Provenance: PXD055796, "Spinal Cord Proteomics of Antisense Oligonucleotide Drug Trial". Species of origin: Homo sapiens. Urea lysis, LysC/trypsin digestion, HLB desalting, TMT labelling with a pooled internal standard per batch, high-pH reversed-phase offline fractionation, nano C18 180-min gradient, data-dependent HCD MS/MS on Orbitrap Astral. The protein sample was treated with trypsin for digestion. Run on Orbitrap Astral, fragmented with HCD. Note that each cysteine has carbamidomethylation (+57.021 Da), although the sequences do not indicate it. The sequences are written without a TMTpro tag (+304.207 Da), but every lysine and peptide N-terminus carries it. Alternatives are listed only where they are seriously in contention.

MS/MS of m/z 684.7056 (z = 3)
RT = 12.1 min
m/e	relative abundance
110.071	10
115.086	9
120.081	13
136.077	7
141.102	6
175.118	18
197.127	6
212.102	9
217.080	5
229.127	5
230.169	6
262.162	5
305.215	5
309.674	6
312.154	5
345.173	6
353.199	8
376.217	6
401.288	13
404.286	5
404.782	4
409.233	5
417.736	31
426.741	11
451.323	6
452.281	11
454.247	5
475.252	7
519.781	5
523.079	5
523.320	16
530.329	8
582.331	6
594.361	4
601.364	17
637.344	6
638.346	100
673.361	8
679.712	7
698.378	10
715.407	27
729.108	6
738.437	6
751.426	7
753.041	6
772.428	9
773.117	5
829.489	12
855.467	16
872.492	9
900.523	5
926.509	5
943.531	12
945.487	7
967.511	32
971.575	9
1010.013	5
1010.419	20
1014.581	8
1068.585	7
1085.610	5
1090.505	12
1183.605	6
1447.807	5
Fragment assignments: 175.118 y1+ +R, 401.288 y3+ +LL, 530.329 y4+ +E, 601.364 y5+ +A, 715.407 y6+ +N, 872.492 y7+ +R[Deamidated], 943.531 y8+ +A, 1014.581 y9+ +A, 1085.610 y10+ +A, 452.281 b1+ +F, 523.320 b2+ +A, 638.346 b3+ +D, 751.426 b4+ +L, 967.511 b6+ +TD, 698.378 y6-NH3+, 855.467 y7-NH3+, 926.509 y8-NH3+, 1068.585 y10-NH3+, 1183.605 y11-NH3+, 217.080 int TD, 120.081 imm(F), 305.215 intact tag
Candidates: {"FADLTDAAAR[Deamidated]NAELLR": 0.90}
Mods: citrullination on R10
Elemental formula: C83[13C]7H147N23[15N]2O29
Error: -1.1 ppm
Matched intensity: 53%
Bonds covered: 13 of 15
Protein match: Glial fibrillary acidic protein (GFAP, P14136)
Location: 261-276
Species: Homo sapiens
Precursor neutral mass: 2051.095 Da
Order taken from the database: T5-D6